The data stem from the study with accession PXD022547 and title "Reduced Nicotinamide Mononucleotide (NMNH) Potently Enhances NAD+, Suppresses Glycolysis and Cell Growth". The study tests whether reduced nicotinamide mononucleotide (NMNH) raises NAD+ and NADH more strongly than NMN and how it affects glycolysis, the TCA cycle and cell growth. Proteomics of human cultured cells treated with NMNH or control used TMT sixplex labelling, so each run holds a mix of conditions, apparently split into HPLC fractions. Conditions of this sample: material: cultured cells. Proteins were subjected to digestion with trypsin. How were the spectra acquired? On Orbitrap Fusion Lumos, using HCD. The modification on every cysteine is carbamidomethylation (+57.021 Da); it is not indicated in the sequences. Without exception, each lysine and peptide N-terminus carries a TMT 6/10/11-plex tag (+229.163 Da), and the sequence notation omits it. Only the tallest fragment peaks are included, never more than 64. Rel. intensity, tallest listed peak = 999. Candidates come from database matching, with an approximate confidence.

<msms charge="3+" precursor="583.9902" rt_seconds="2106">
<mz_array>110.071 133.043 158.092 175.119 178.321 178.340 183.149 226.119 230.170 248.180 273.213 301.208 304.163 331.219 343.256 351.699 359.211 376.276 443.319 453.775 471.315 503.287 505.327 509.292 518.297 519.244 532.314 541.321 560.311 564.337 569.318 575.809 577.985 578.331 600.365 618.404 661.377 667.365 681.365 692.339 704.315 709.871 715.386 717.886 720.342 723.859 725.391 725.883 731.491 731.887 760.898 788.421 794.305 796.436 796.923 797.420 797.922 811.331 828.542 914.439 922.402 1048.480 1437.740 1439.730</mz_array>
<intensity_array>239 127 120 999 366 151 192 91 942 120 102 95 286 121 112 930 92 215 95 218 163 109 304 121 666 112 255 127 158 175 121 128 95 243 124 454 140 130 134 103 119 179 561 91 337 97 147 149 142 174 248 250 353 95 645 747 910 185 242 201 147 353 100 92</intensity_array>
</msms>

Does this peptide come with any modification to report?
Nope.

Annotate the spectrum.
133.04	Imm-C(cam)
158.09	y1-NH3
175.12	y1
230.17	whole tag
273.21	a1
301.21	b1
443.32	a3
453.78	y5++
471.32	b3
509.29	y6-H2O++
518.30	y6++
575.81	y7++
577.99	prec-H2O+++
600.37	b4
681.37	b8++
715.39	b5
725.39	y10++
731.89	b9++
788.42	b10++

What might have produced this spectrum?
AGLEDECKTLR
Conf.: 99%